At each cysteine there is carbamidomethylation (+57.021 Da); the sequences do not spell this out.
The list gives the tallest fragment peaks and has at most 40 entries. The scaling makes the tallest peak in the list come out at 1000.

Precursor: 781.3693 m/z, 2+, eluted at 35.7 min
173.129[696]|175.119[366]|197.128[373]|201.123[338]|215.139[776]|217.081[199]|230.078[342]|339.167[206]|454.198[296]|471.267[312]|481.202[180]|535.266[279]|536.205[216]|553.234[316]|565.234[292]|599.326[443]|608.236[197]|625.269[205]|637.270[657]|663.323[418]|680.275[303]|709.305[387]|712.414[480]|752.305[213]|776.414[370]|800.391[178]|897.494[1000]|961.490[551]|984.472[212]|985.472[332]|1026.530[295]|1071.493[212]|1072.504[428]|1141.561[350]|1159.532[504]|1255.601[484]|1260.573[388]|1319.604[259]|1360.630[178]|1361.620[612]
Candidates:
1. EINDEGQLQNVM[Oxidation]R | 99%
Modified residues: oxidation on M12
Elemental formula: C62H104N20O25S
Calculated monoisotopic mass: 1560.7202 Da
Intensity explained: 46%
Backbone bonds with an ion: 6 of 12
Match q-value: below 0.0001
Protein's organism: Toxoplasma gondii
Labelled peaks: 175.119 y1 +R | 535.266 y4 +NVM[Oxidation] | 663.323 y5 +Q | 776.414 y6 +L | 961.490 y8 +GQ | 1319.604 y11 +NDE | 471.267 y4-CH4SO | 599.326 y5-CH4SO | 712.414 y6-CH4SO | 897.494 y8-CH4SO | 1026.530 y9-CH4SO | 1141.561 y10-CH4SO | 1255.601 y11-CH4SO | 339.167 b3-H2O | 454.198 b4-H2O | 215.139 a2

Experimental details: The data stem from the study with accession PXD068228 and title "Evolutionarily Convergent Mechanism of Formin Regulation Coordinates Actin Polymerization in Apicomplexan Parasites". Sample: Toxoplasma gondii ME49. Recorded for this sample: strain: ME49; extract: in-gel tryptic digest. Proteins were subjected to digestion with trypsin. Note that the instrument was Orbitrap Eclipse.